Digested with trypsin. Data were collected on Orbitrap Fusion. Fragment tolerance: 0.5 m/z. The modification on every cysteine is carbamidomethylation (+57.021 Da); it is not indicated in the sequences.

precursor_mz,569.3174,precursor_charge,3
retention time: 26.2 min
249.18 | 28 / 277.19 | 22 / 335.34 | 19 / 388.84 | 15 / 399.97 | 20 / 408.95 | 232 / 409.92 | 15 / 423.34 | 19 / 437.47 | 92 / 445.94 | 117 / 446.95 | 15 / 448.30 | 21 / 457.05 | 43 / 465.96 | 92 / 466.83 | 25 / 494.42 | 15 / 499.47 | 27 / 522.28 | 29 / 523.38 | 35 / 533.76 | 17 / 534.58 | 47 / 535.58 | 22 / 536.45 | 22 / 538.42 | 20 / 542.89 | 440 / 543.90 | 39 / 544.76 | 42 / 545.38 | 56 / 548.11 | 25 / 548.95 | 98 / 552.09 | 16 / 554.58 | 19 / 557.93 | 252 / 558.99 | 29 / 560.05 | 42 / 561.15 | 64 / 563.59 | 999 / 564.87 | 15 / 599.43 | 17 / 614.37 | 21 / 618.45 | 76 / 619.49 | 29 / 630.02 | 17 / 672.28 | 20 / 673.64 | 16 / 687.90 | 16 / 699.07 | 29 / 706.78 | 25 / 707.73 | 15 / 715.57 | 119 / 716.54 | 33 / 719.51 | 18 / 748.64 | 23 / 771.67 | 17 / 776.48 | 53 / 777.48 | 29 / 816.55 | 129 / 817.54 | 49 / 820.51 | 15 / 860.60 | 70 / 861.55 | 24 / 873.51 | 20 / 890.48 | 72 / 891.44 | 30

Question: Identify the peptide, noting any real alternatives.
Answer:
  YLKEEINPTGIISTK (0.99)

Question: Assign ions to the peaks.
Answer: {"448.30": "y4", "618.45": "y6", "719.51": "y7", "816.55": "y8", "408.95": "y8^2", "465.96": "y9^2", "715.57": "y13^2", "277.19": "b2", "776.48": "b6", "890.48": "b7", "445.94": "b7^2", "249.18": "a2", "563.59": "precursor-18^3", "619.49": "y6 M+1", "777.48": "b6 M+1", "817.54": "y8 M+1", "891.44": "b7 M+1"}